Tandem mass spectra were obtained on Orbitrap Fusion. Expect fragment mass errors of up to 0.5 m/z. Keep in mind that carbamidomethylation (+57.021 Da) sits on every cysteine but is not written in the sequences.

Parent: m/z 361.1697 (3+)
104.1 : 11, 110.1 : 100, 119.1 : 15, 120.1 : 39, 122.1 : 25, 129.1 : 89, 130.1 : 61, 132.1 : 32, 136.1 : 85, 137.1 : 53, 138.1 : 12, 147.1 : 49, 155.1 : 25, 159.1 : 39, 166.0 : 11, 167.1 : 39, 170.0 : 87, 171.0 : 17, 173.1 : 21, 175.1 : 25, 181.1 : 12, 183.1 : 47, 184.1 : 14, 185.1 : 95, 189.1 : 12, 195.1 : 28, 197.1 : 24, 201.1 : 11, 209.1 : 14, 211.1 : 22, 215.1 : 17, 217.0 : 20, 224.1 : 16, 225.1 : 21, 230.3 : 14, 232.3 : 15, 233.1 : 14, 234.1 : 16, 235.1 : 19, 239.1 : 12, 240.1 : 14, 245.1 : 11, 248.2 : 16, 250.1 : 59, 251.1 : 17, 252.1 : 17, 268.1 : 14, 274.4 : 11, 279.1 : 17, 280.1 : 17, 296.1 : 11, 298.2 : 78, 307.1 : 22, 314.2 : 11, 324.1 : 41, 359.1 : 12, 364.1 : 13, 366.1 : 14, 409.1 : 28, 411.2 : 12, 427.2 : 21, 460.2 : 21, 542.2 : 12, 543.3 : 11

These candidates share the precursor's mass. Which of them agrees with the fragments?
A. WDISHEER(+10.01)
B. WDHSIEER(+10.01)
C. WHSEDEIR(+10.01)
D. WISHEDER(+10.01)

Candidate C, WHSEDEIR(+10.01).

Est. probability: 99%
Matched peaks:
- H immonium, 110.1
- W immonium, 159.1
- y1-H2O, 167.1
- y1, 185.1
- y2, 298.2
- b2, 324.1
- b3, 411.2
- y3, 427.2
- y4, 542.2